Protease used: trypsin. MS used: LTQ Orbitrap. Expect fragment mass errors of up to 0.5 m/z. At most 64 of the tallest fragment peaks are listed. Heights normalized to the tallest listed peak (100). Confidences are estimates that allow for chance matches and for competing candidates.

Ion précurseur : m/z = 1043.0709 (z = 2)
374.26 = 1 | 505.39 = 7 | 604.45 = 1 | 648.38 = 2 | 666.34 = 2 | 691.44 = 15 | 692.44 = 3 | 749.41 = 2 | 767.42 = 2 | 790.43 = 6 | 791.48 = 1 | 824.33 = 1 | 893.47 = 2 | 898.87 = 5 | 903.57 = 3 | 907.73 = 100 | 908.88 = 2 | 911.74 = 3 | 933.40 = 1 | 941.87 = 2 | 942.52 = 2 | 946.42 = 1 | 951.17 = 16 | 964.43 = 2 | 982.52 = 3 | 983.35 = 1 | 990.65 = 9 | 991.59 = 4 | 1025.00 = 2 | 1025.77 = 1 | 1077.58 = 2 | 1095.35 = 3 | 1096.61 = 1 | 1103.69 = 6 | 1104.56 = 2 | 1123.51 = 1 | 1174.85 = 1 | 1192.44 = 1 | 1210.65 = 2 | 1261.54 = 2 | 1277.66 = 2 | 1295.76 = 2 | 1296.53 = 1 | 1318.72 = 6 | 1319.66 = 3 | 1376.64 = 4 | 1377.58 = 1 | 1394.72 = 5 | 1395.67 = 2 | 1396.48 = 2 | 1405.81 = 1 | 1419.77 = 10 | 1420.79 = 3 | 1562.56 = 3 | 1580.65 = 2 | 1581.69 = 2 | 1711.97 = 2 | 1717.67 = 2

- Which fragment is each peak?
  374.26  y3 +QAR
505.39  y4 +M
691.44  y6 +SV
790.43  y7 +V
903.57  y8 +L
990.65  y9 +S
1103.69  y10 +I
1318.72  y13 +GSA
1419.77  y14 +T
907.73  y18^2
951.17  y19^2 +S
666.34  b7
982.52  b11
1295.76  b14 +ISL
1394.72  b15 +V
1711.97  b18 +SVM
893.47  b10-18
964.43  b11-18
1077.58  b12-18
1277.66  b14-18
692.44  y6 iso1
791.48  y7 iso1
983.35  b11 iso1
991.59  y9 iso1
1104.56  y10 iso1
1319.66  y13 iso1
1395.67  b15 iso1
1420.79  y14 iso1

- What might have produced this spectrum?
  LASPPSLTGSAISLVSVMQAR (very strong)

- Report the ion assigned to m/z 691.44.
  At m/z 691.44 the ion is y6, which denotes the last 6 residues (SVMQAR), charge 1+.

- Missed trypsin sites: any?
  Missed sites: 0.